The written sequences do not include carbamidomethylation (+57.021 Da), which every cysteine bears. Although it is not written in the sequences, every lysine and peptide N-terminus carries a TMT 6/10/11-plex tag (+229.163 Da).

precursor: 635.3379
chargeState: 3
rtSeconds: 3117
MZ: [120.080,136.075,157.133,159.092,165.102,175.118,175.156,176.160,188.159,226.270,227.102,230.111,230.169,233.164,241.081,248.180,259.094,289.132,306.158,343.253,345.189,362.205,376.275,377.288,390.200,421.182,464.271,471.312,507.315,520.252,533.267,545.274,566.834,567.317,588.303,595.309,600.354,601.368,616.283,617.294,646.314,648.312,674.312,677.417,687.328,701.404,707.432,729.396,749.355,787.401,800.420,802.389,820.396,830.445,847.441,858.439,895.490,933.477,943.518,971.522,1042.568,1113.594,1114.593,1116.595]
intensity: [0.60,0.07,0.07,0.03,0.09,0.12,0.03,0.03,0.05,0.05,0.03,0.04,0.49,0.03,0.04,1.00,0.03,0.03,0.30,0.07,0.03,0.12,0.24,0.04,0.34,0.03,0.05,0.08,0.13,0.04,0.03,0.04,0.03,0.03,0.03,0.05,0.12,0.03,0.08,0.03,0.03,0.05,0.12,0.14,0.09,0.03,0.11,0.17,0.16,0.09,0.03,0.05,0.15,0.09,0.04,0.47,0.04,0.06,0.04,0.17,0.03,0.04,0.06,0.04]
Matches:
1. LQEEELLATQVDMR [99%]
Modifications: only the fixed ones
Calculated monoisotopic mass: 1902.9924 Da
Precursor error: -0.3 ppm
Share of listed intensity explained: 38%
Bond coverage: 13 of 13
Observed mass: 1902.992 Da
Matched peaks: y_1 = 175.118; whole tag = 230.169; y_2-NH3 = 289.132; y_2 = 306.158; b_1 = 343.253; y_3 = 421.182; b_2 = 471.312; y_4 = 520.252; y_10++ = 588.303; b_3 = 600.354; y_5 = 648.312; a_4 = 701.404; b_4 = 729.396; y_6 = 749.355; y_7-H2O = 802.389; y_7 = 820.396; a_5 = 830.445; b_5 = 858.439; y_8 = 933.477; b_6 = 971.522

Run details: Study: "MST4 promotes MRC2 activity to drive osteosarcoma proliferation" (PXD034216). Sample source (organism): Homo sapiens. Recorded for this sample: strain: SaOS-2; material: osteosarcoma cells; tmt mix: MST4 overexpression and empty vector control, three replicates each. Proteins were proteolysed with trypsin. The peptide ions were fragmented by HCD; the mass spectrometer was Orbitrap Fusion.